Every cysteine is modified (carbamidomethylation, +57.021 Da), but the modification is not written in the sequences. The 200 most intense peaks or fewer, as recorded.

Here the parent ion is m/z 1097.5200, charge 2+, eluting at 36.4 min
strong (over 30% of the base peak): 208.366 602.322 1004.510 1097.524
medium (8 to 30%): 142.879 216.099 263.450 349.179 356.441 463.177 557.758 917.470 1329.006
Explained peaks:
216.099,b2
349.179,y3
602.322,y6
917.470,y9
1004.510,y10
First choice: NTGDKESSSANVSPFAPGVSSR
P(correct): 0.60
Other contenders: other - 0.40
Precursor neutral mass: 2193.025 Da

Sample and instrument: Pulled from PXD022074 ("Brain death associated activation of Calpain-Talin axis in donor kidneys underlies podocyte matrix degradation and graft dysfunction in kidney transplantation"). The sample analysed here came from Homo sapiens. Recorded for this sample: run type: fraction series; material: kidney cortex biopsy, pooled; fraction: gel slice 05. Proteolysis was carried out with trypsin. Data acquired on Q Exactive HF.